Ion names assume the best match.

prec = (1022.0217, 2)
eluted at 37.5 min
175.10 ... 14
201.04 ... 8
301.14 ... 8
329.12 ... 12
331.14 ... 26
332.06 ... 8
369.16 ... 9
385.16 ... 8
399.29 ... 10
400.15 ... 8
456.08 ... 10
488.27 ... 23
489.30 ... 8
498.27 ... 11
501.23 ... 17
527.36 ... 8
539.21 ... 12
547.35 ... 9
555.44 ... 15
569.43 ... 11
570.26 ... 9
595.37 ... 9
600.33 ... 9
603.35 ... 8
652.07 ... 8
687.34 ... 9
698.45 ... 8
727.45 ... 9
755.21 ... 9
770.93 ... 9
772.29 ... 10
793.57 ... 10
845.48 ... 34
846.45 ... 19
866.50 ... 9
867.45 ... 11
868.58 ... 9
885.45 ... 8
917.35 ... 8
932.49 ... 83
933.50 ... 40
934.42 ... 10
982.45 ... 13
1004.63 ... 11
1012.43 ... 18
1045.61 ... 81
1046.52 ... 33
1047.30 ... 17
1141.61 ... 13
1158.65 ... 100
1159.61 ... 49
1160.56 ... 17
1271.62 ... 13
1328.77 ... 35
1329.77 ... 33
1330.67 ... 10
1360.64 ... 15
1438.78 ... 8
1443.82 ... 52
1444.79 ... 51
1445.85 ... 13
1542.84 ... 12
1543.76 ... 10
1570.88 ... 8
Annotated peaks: 175.10 is y1+ +R, 488.27 is y4+ +EIA, 603.35 is y5+ +D, 845.48 is y8+ +GNA, 932.49 is y9+ +S, 1045.61 is y10+ +L, 1158.65 is y11+ +I, 1271.62 is y12+ +I, 1328.77 is y13+ +G, 1443.82 is y14+ +N[+0.9840], 1542.84 is y15+ +V, 501.23 is b5+, 600.33 is b6+ +V, 772.29 is b8+ +N[+0.9840]G, 885.45 is b9+ +I, 1141.61 is y11-NH3+, 369.16 is b4-NH3+, 698.45 is b7-NH3+, 867.45 is b9-H2O+, 687.34 is a7+, 489.30 is y4+ isotope, 846.45 is y8+ isotope, 933.50 is y9+ isotope, 1046.52 is y10+ isotope, 1159.61 is y11+ isotope, 1329.77 is y13+ isotope, 1444.79 is y14+ isotope, 1543.76 is y15+ isotope
Candidates:
- GITNDVN[+0.9840]GIILSGNADEIAR, 98%
Modified residues: deamidation on N7
Molecular formula: C85H143N25O33
Monoisotopic mass: 2042.0280 Da
Precursor error: +0.4 ppm
Share of listed intensity explained: 67%
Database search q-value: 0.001

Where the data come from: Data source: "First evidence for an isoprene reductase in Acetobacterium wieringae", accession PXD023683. Recorded for this sample: organism: enrichment culture (Acetobacterium wieringae and Comamonas sp.); material: cells; medium: H2/bicarbonate minimal medium; treatment: no isoprene; time: 10 days. The proteins were cleaved with trypsin. Spectra from Orbitrap Fusion Lumos, fragmentation method HCD. MS2 resolution: low (0.5 m/z tolerance).